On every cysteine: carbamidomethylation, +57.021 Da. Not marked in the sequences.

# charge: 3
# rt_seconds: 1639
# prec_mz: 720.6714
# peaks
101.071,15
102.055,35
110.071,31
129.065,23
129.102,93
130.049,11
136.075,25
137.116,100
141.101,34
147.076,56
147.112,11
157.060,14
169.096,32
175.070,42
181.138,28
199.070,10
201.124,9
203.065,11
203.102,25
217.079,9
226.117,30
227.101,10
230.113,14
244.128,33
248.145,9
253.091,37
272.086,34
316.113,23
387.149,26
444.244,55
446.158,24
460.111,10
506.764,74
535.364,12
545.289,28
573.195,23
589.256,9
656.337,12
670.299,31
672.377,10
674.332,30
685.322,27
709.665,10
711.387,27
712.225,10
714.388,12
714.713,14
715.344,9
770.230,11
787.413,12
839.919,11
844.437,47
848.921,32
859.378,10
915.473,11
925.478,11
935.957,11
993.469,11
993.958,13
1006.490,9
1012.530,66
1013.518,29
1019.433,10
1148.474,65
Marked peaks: 101.071: internal AG-CO, 102.055: imm E, 129.065: internal AG, 129.102: y1-H2O, 141.101: internal PA-CO, 147.076: a2, 147.112: y1, 157.060: b2-H2O, 169.096: internal PA, 175.070: b2, 199.070: internal SE-H2O, 201.124: y2-NH3, 203.065: internal SD, 217.079: internal SE, 226.117: internal PAG, 227.101: internal EP, 272.086: b3-H2O, 387.149: internal DSSP, 444.244: y4, 506.764: y10²⁺, 545.289: y5, 674.332: y6, 685.322: internal PTRNSE, 787.413: y7, 839.919: y16-H2O²⁺, 844.437: y8, 848.921: y16²⁺, 915.473: y9, 935.957: y18²⁺, 993.469: y19²⁺, 1012.530: y10, 1019.433: b10, 1148.474: b11
Match: SSDSSPTRNSEPAGLETPEAK
Estimated probability: 99%
Chemical formula: C87H142N26O38 | Calculated mass: 2158.9978 Da | Error: -2.5 ppm | Intensity explained: 61% | Bond coverage: 12 of 20 | Neutral mass: 2158.992 Da | Order not fixed by the main ion series: P6-S10, P18-A20

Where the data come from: In terms of species, the sample is from Homo sapiens. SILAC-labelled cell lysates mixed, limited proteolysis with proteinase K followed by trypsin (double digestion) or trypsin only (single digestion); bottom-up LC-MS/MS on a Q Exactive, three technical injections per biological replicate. Sample details: material: cell lysate; method: SILAC, Q Exactive; silac pair: MCF-10A vs MCF-7. Fragmentation type: HCD.